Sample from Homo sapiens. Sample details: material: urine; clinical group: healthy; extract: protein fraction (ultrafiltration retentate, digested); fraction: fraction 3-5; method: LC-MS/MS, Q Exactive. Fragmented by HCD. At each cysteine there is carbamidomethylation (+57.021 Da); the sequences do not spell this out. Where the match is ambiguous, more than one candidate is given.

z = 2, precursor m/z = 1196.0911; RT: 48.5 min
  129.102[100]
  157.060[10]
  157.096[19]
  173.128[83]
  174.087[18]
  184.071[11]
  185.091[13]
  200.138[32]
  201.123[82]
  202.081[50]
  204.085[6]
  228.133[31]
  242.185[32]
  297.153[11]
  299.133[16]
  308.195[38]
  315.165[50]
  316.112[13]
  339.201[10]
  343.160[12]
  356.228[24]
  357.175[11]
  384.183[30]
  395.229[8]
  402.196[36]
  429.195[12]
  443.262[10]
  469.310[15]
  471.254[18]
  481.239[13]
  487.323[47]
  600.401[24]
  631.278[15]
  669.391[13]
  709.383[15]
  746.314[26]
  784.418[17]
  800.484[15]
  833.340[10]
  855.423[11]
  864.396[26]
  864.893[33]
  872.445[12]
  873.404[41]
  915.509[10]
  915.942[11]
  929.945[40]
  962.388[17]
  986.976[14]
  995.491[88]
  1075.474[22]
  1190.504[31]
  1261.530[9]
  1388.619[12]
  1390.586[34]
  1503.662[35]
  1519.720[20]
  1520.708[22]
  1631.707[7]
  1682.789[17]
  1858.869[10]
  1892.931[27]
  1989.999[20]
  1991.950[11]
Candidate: SINSPPLYCDSEIDAELKNIL 0.99
Modifications: only the fixed ones | Precursor mass error: +0.0 ppm | Matched intensity: 48% | Bond coverage: 10 of 20 | Order not fixed by the main ion series: S1-I2, P6-L7, C9-I13, A15-E16, K18-L21
Explained peaks:
  129.102[100] (n/a)
  157.060[10] (n/a)
  157.096[19] (n/a)
  173.128[83] (a2)
  174.087[18] (n/a)
  184.071[11] (n/a)
  185.091[13] (n/a)
  200.138[32] (n/a)
  201.123[82] (b2)
  202.081[50] (n/a)
  204.085[6] (n/a)
  228.133[31] (n/a)
  242.185[32] (n/a)
  297.153[11] (b3-H2O)
  299.133[16] (internal NSP)
  308.195[38] (internal PPL)
  315.165[50] (b3)
  316.112[13] (internal DAE)
  339.201[10] (n/a)
  343.160[12] (n/a)
  356.228[24] (internal LKN)
  357.175[11] (n/a)
  384.183[30] (b4-H2O)
  395.229[8] (internal SPPL)
  402.196[36] (b4)
  429.195[12] (internal EIDA)
  443.262[10] (n/a)
  469.310[15] (y4-H2O)
  471.254[18] (n/a)
  481.239[13] (b5-H2O)
  487.323[47] (y4)
  600.401[24] (y5)
  631.278[15] (n/a)
  669.391[13] (n/a)
  709.383[15] (b7)
  746.314[26] (internal PPLYCD)
  784.418[17] (n/a)
  800.484[15] (y7)
  833.340[10] (n/a)
  855.423[11] (b8-NH3)
  864.396[26] (n/a)
  864.893[33] (n/a)
  872.445[12] (b8)
  873.404[41] (n/a)
  915.509[10] (y8)
  915.942[11] (n/a)
  929.945[40] (n/a)
  962.388[17] (n/a)
  986.976[14] (y17-NH3²⁺)
  995.491[88] (y17²⁺)
  1075.474[22] (n/a)
  1190.504[31] (n/a)
  1261.530[9] (n/a)
  1388.619[12] (n/a)
  1390.586[34] (n/a)
  1503.662[35] (n/a)
  1519.720[20] (y13)
  1520.708[22] (n/a)
  1631.707[7] (n/a)
  1682.789[17] (y14)
  1858.869[10] (n/a)
  1892.931[27] (y16)
  1989.999[20] (n/a)
  1991.950[11] (n/a)